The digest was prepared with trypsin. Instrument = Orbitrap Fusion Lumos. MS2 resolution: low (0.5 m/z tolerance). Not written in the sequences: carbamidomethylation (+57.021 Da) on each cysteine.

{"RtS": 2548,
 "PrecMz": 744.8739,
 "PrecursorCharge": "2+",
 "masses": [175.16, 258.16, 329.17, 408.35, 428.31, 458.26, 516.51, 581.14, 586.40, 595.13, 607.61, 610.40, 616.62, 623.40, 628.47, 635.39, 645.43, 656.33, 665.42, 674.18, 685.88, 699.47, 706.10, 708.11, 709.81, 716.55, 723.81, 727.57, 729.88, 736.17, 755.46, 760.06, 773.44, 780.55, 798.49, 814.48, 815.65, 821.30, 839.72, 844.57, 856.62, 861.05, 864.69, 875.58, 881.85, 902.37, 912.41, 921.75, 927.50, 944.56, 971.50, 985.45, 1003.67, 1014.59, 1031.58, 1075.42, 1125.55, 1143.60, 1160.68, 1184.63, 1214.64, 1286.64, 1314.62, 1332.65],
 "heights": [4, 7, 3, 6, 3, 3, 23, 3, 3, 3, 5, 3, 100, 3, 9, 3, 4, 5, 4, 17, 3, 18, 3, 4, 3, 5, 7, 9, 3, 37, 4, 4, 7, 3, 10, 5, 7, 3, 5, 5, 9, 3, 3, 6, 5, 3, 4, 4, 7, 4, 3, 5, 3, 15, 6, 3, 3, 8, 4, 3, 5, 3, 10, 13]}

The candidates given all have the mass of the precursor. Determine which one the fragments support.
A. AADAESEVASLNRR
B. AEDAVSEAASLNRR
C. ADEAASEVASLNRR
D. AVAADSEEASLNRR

AADAESEVASLNRR, option A. Matching b and y ions: 19 for A, 9 for B, 14 for C and 8 for D.

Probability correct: 0.99
Peak annotations:
| m/z | ion |
|---|---|
| 175.16 | y(1) |
| 258.16 | b(3) |
| 329.17 | b(4) |
| 408.35 | y(7)++ |
| 428.31 | y(3)-NH3 |
| 458.26 | b(5) |
| 516.51 | y(9)++ |
| 616.62 | y(11)++ |
| 628.47 | y(5)-NH3 |
| 645.43 | y(5) |
| 656.33 | b(7)-H2O |
| 674.18 | b(7) or y(12)++ |
| 699.47 | y(6)-NH3 |
| 716.55 | y(6) |
| 736.17 | p-H2O++ |
| 755.46 | b(8)-H2O |
| 773.44 | b(8) |
| 798.49 | y(7)-NH3 |
| 815.65 | y(7) |
| 844.57 | b(9) |
| 927.50 | y(8)-NH3 |
| 944.56 | y(8) |
| 1014.59 | y(9)-NH3 |
| 1031.58 | y(9) |
| 1143.60 | y(10)-NH3 |
| 1160.68 | y(10) |
| 1214.64 | y(11)-NH3 |
| 1286.64 | a(13) |
| 1314.62 | b(13) |